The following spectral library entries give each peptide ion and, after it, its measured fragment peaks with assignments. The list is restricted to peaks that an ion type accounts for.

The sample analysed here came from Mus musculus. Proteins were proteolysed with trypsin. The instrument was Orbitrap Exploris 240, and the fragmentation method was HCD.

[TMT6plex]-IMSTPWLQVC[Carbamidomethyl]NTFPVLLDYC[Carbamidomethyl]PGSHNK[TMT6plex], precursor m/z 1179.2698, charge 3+
120.080	12	imm F
133.043	9	imm C(cam)
136.076	8	imm Y
159.091	5	imm W
169.133	15	internal PV-CO
197.128	22	internal PV
216.098	8	internal NT
230.170	21	cleaved tag
242.150	11	internal LQ
260.106	9	internal VC[Carbamidomethyl]
275.081	14	internal C[Carbamidomethyl]N
284.139	14	internal PW
310.212	12	internal PVL
315.259	10	a1+
342.202	5	internal LLD
343.254	14	b1+
358.117	23	internal C[Carbamidomethyl]NT-H2O
376.128	13	internal C[Carbamidomethyl]NT
376.275	14	y1+
434.745	25	y6++
474.294	10	b2+
490.318	29	y2+
514.760	8	y7++
525.281	11	internal PWLQ
538.324	11	internal PVLLD
561.327	19	b3+
624.350	6	internal PWLQV
627.376	19	y3+
634.379	13	a4+
644.363	23	b4-H2O+
662.373	85	b4+
714.409	9	y4+
771.428	11	y5+
864.948	5	y13++
868.482	100	y6+
917.510	13	a6+
945.505	74	b6+
1028.512	24	y7+
1030.595	9	a7+
1058.589	60	b7+
1158.653	7	a8+
1186.648	54	b8+
1191.579	29	y8+
1285.714	25	b9+
1306.604	26	y9+
1419.689	21	y10+
1532.768	11	y11+
1728.891	24	y13+
Estimated probability: 0.99

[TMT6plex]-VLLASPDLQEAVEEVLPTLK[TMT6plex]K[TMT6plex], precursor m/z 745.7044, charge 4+
201.087	9	internal EA
213.087	19	internal PD
229.118	12	internal DL
230.169	47	cleaved tag
241.081	10	internal EE-H2O
258.108	12	internal QE
259.092	12	internal EE
326.170	9	internal PDL
329.146	8	internal QEA
358.161	12	internal VEE
376.275	47	y1+
442.322	9	b2+
454.229	11	internal PDLQ
522.862	100	y5++
555.406	20	b3+
579.404	26	y6++
626.443	28	b4+
628.938	19	y7++
684.451	10	y8-H2O++
695.466	9	b5-H2O+
713.474	52	b5+
757.979	25	y9++
807.518	9	y10++
843.033	11	y11++
925.556	49	b7+
1038.637	21	b8+
1044.713	36	y5+
Estimated probability: 0.99

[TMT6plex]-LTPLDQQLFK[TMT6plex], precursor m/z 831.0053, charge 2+
230.170	100	cleaved tag
244.092	3	internal DQ
315.259	35	a1+
326.171	9	internal PLD
343.254	76	b1+
372.151	3	internal DQQ
376.276	40	y1+
416.307	16	a2+
426.291	6	b2-H2O+
427.218	4	internal TPLD
444.302	70	b2+
454.229	6	internal PLDQ
523.344	44	y2+
582.288	10	internal PLDQQ
609.359	3	y8++
626.444	8	a4+
636.427	31	y3+
654.438	10	b4+
695.371	4	internal PLDQQL
747.462	6	y4-NH3+
764.486	16	y4+
769.465	62	b5+
821.998	7	precursor-H2O++
822.496	11	precursor-NH3++
875.519	17	y5-NH3+
892.545	42	y5+
897.524	12	b6+
990.547	3	y6-NH3+
997.585	6	a7+
1007.573	18	y6+
1025.582	20	b7+
1110.670	4	a8+
1120.658	8	y7+
1138.666	13	b8+
1199.699	3	y8-H2O+
1200.684	4	y8-NH3+
1217.709	61	y8+
1285.734	6	b9+
1318.757	19	y9+
Estimated probability: 0.99